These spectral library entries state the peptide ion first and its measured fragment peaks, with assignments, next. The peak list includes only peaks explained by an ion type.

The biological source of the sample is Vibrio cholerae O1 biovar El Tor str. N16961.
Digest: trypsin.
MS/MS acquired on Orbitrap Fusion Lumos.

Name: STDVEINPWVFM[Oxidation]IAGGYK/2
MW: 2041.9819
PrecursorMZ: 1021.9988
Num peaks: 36
136.076 12 Y immonium
159.092 35 W immonium
171.077 24 b2-H2O+
187.108 36 DV-CO internal
189.087 18 b2+
215.103 22 DV internal
217.082 15 TD internal
229.119 24 VE internal
284.139 21 PW internal
286.104 62 b3-H2O+
304.114 100 b3+
316.152 12 TDV internal
344.146 31 DVE internal
357.177 13 EIN internal
375.188 32 a4+
383.208 18 PWV internal
403.184 39 b4+
424.220 31 y4+
495.257 42 y5+
504.229 16 a5+
514.215 28 b5-H2O+
532.225 54 b5+
608.341 24 y6+
645.315 12 b6+
677.312 14 PWVFM[Oxidation] internal
691.380 17 y7-CH4SO+
755.376 15 y7+
838.449 53 y8-CH4SO+
902.445 38 y8+
937.516 26 y9-CH4SO+
1001.515 22 y9+
1123.597 13 y10-CH4SO+
1220.648 96 y11-CH4SO+
1284.646 76 y11+
1334.692 38 y12-CH4SO+
1398.688 29 y12+
Confidence: 99%

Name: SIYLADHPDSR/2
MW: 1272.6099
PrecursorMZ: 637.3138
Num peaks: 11
110.071 25 H immonium
136.075 38 Y immonium
173.128 39 a2+
175.119 47 y1+
201.124 26 b2+
262.150 77 y2+
364.187 24 b3+
584.800 100 y10-H2O++
611.297 18 y5+
628.319 32 precursor-H2O++
628.811 32 precursor-NH3++
Confidence: 98%

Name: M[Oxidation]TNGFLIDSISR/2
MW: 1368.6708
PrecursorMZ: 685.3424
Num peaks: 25
120.081 11 F immonium
175.120 10 y1+
185.092 10 b2-CH4SO+
221.096 22 a2+
231.080 7 b2-H2O+
245.125 5 y2-NH3+
249.091 45 b2+
262.152 14 y2+
319.142 6 NGF internal
356.159 7 b4-CH4SO+
363.133 7 b3+
375.236 5 y3+
420.153 10 b4+
462.268 54 y4+
539.229 8 a5+
567.223 5 b5+
577.295 69 y5+
690.379 84 y6+
803.464 100 y7+
950.532 36 y8+
1007.554 73 y9+
1104.572 12 y10-NH3+
1121.597 70 y10+
1205.624 5 y11-NH3+
1222.646 15 y11+
Confidence: 99%